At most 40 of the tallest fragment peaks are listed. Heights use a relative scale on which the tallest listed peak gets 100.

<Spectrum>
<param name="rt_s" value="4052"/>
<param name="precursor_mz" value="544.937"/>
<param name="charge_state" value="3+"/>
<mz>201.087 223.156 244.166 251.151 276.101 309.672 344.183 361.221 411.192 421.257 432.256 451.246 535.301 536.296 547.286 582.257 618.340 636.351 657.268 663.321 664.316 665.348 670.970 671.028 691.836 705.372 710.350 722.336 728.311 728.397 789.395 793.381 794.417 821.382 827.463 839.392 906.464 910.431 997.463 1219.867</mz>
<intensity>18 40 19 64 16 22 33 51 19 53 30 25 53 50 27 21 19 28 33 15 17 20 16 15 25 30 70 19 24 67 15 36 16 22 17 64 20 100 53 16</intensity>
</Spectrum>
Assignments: {"internal AE": 201.087, "a2": 223.156, "b2": 251.151, "b6-H2O 2+": 309.672, "y6-H2O 2+": 411.192, "b4": 421.257, "y3": 432.256, "b5": 535.301, "y4": 547.286, "b6-H2O": 618.340, "b6": 636.351, "y11 2+": 663.321, "y12 2+": 691.836, "b7-H2O": 705.372, "y5": 710.350, "b8": 794.417, "y6-H2O": 821.382, "y6": 839.392, "y7": 910.431, "y8": 997.463}
Peptide call: HLGLNTSAEYDREK
Chance of being right: 99%
Calculated monoisotopic mass: 1631.7903 Da
Explained intensity: 59%
From protein: Cobyrinate a,c-diamide synthase (cbiA-1, Q8KDW5)
Residues: 208-221
Protein's organism: Chlorobaculum tepidum

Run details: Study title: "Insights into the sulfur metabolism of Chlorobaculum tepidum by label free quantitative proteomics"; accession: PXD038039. Organism of origin: Chlorobaculum tepidum TLS. Sample conditions: material: whole cell lysate; time: 40 hours post incubation. The enzyme used for digestion was trypsin. Fragmentation mode: HCD.